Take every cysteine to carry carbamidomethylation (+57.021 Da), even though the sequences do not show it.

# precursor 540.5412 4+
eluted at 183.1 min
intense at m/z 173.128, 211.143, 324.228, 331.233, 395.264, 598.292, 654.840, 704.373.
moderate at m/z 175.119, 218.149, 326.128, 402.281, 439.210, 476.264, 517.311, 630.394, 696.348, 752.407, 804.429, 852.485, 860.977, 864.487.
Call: LGMHITVVILRDDGYGMIR
Confidence: 0.90
PTMs: none | Chemical formula: C95H159N27O26S2 | Error: -1.6 ppm | Bonds covered: 8 of 18 | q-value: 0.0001 | From protein: Acetolactate synthase (PP_1157, Q877U6) | Protein positions: 449-467 | Observed mass: 2158.136 Da | Residues the ladder does not order: L1-H4, T6-V7, L10-D13, G14-Y15, G16-I18
Fragment annotation:
  175.119 y1
  476.264 y4
  696.348 y6
  598.292 y10 2+
  654.840 y11 2+
  704.373 y12 2+
  804.429 y14 2+
  860.977 y15 2+
  439.210 b4
  752.407 b7
  326.128 int(GMH)

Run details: The sample material stems from Pseudomonas putida KT2440. Sample conditions: strain: PaW85 (KT2440 isogenic); material: whole cells; genotype: truA deletion; medium: M9 glucose + casamino acids; time: mid-log phase. Peptides were generated by digestion with trypsin. For these measurements the instrument was LTQ Orbitrap XL.